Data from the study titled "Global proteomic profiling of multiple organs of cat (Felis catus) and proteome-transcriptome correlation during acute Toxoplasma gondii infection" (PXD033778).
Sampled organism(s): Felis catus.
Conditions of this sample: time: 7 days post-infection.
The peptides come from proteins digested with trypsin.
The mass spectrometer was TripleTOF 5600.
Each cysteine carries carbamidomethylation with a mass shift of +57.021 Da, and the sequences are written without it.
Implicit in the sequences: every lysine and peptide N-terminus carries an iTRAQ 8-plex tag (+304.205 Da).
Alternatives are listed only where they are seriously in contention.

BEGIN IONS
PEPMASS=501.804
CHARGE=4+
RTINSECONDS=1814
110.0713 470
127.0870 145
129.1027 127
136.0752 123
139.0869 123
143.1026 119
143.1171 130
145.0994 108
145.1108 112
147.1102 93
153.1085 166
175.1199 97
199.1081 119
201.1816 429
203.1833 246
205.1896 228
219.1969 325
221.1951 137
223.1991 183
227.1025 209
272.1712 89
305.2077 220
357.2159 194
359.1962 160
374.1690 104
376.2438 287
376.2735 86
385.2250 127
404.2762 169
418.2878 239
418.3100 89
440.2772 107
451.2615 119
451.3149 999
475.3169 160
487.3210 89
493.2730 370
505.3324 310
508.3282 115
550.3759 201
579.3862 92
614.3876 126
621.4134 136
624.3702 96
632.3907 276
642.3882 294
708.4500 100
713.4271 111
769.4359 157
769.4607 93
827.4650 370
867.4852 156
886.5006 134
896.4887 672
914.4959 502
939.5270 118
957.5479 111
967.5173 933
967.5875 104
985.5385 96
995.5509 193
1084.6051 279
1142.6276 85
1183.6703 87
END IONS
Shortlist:
  LSHANSAVVLSAVK (prob. 0.99)
Molecular formula: C75[13C]14H154N24[15N]2O25; Share of listed intensity explained: 50%; Bonds covered: 12 of 13; Neutral mass: 2003.187 Da
Interpreted peaks: 451.3149 is y1, 967.5173 is b7-H2O, 896.4887 is b6-H2O, 914.4959 is b6, 110.0713 is H immonium, 493.2730 is b7++, 827.4650 is b5, 505.3324 is b2, 642.3882 is b3, 1084.6051 is b8, 550.3759 is y2, 357.2159 is b4++, 621.4134 is y3, 886.5006 is a6, 614.3876 is a3, 713.4271 is b4, 708.4500 is y4, 624.3702 is b3-H2O, 985.5385 is b7, 487.3210 is b2-H2O, 1183.6703 is b9